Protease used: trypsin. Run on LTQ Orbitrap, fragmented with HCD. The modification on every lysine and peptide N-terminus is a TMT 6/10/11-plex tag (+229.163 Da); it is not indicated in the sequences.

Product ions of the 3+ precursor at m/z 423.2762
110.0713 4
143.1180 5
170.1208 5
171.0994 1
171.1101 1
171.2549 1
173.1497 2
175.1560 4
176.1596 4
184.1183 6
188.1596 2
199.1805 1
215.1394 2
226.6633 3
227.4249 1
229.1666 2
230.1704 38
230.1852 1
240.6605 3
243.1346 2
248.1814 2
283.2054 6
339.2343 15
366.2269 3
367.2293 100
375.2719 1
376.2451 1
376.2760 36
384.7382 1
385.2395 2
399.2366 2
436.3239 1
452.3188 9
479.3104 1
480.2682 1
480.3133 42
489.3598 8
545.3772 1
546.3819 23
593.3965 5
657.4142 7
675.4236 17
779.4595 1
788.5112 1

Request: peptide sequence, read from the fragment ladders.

The precursor sits at m/z 423.2762 with charge 3+, so the neutral mass is 1266.807 Da.

y ions in order from the C-terminus, measured from water plus a proton (19.018):
y1 376.2760: +357.2582 = K(+229.16)
y2 489.3598: +113.0838 = L/I
y3 546.3819: +57.0221 = G
y4 675.4236: +129.0417 = E
y5 788.5112: +113.0876 = L/I
End of the y ladder to MH+: 479.30 = a gap, perhaps H + L/I, after taking off the terminal +229.16

b series from the N-terminal end, starting value H+ (1.007):
b1 367.2293: +366.2220 = H with the terminal +229.16
b2 480.3133: +113.0840 = L/I
b3 593.3965: +113.0832 = L/I
b 779.4595: +186.0630 = a gap, perhaps W, or A + D, or E + G
Mass difference, last b ion to MH+ minus H2O: 470.34 = a gap, perhaps K(+229.16) + L/I

The matching sequence is HIIEGLK, which has a calculated mass of 1266.807 Da. Note that the steps do not separate L from I.

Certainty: 99%
Interpreted peaks:
110.0713  immonium H
184.1183  b1²⁺
215.1394  int IE-CO
230.1704  tag ion
240.6605  b2²⁺
243.1346  int IE
339.2343  a1
367.2293  b1
376.2760  y1
452.3188  a2
480.3133  b2
489.3598  y2
546.3819  y3
593.3965  b3
657.4142  y4-H2O
675.4236  y4
779.4595  b5
788.5112  y5